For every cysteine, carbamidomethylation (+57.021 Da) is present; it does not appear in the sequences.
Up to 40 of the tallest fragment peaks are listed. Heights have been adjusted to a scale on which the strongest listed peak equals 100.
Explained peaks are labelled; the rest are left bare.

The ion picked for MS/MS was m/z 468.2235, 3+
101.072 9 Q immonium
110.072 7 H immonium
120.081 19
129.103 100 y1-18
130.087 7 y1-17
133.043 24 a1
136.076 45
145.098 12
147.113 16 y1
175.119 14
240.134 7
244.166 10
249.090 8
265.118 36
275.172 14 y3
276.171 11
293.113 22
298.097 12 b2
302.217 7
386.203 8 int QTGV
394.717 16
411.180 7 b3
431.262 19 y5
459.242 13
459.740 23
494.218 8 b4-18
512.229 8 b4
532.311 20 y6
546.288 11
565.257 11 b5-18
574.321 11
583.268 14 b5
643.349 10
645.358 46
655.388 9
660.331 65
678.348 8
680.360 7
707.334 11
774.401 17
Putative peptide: CHLTACQTGVGAK
Probability correct: 0.99
Chemical formula: C56H95N19O19S2
Calculated monoisotopic mass: 1401.6493 Da
Error: -0.5 ppm
Source protein: Zinc finger protein 131 (ZNF131, P52739)
Residues: 373-385
Taxon: Homo sapiens
Order not fixed by the main ion series: C1-H2, C6-Q7, G9-V10, G11-A12

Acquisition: The biological source of the sample is Homo sapiens. Sample conditions: strain: NB4; material: cells; extract: neutravidin pulldown of biotinylated proteins; method: BioID, label-free DDA, Q Exactive HF-X. Proteolysis was carried out with trypsin. These are HCD spectra.